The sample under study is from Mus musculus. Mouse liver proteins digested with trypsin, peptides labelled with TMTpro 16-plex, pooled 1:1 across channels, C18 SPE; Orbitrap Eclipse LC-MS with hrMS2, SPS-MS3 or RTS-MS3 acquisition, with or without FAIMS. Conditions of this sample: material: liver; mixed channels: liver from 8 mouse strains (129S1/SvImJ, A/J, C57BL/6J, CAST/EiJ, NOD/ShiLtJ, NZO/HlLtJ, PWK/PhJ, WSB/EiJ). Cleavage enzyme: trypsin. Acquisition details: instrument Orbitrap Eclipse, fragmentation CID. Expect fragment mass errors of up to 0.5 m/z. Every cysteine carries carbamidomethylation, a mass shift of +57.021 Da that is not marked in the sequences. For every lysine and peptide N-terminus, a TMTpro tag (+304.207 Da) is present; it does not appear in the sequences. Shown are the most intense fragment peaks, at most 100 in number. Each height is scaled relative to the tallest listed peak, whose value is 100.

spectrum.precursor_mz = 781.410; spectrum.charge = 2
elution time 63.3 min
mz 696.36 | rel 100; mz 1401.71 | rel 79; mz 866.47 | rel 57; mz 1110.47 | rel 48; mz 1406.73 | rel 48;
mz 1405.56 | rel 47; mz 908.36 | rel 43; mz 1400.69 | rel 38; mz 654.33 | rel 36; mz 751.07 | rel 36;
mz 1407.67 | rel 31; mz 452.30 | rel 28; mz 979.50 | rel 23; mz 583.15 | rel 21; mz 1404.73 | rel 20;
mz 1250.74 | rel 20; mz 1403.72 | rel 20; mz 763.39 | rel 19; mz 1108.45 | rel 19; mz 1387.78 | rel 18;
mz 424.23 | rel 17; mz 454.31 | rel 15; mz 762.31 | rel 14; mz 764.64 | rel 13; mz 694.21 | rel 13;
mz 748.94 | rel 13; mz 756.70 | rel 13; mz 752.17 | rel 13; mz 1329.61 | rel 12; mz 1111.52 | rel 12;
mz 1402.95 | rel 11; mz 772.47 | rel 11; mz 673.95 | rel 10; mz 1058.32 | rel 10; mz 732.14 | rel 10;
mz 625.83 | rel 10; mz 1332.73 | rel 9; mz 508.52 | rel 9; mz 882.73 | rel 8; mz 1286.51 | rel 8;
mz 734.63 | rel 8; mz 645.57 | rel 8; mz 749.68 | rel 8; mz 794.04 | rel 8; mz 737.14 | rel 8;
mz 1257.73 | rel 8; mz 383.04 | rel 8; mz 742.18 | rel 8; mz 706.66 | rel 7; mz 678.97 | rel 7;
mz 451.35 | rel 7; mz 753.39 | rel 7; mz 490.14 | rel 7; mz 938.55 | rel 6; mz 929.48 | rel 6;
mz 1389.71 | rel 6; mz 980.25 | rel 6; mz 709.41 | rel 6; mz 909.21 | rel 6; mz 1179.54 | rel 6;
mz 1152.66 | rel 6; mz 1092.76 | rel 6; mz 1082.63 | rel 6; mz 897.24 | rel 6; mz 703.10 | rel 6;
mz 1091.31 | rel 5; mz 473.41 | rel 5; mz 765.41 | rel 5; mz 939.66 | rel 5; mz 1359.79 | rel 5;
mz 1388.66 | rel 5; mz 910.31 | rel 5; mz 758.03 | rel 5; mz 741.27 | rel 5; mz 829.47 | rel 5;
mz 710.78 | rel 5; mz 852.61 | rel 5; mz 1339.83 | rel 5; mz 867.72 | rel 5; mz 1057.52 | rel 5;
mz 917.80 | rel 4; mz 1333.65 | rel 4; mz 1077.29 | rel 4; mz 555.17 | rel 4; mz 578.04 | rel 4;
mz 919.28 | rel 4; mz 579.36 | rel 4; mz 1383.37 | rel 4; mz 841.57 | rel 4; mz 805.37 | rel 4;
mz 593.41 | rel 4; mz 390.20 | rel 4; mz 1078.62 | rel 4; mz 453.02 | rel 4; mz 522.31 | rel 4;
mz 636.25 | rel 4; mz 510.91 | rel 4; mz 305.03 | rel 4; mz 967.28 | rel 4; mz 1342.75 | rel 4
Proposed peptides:
1. FMAPDIEAAHR, 99%
From protein: Histidine ammonia-lyase (Hal, P35492) | Organism: Mus musculus | Measured neutral mass: 1560.805 Da
What each peak is: y3 +AHR at 383.04 | y4 +A at 454.31 | y6 +IE at 696.36 | y8 +PD at 908.36 | y10 +MA at 1110.47 | b1 +F at 452.30 | b3 +MA at 654.33 | b5 +PD at 866.47 | b7 +IE at 1108.45 | b8 +A at 1179.54 | b9 +A at 1250.74 | b10 +H at 1387.78 | b3-H2O at 636.25 | a1 at 424.23 | y5 or b2 at 583.15 | y9 or b6 at 979.50 | precursor-H2O^2 at 772.47 | y8+i at 909.21 | y10+i at 1111.52 | b10+i at 1388.66